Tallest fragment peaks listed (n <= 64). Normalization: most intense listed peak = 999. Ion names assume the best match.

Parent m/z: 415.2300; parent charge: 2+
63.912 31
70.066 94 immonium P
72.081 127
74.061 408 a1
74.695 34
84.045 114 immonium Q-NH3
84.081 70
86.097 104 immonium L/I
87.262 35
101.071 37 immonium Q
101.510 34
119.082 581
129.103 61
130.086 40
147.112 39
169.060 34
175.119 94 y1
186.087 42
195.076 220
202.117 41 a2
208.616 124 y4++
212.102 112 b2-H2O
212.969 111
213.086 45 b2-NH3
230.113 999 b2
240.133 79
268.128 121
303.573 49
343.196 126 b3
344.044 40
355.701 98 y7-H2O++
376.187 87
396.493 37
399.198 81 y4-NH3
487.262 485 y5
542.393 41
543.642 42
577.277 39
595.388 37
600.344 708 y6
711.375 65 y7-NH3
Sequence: TQIAPGSR (confidence 95%)
Molecular formula: C34H60N12O12
Precursor mass error: +0.1 ppm
Explained intensity: 65%
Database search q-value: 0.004
Protein match: Peptidyl-tRNA hydrolase 2, mitochondrial (PTRH2, Q3ZBL5)
Measured neutral mass: 828.445 Da

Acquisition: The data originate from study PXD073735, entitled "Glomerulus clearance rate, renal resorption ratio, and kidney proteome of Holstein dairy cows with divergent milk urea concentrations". Sample: Bos taurus. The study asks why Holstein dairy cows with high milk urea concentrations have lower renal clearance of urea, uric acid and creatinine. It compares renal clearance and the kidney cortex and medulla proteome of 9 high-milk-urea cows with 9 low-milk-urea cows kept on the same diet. Sample conditions: strain: German Holstein; material: kidney cortex and medulla; medium: total mixed ration, 15% crude protein. Protease for the digest: trypsin. Data were collected on Q Exactive HF.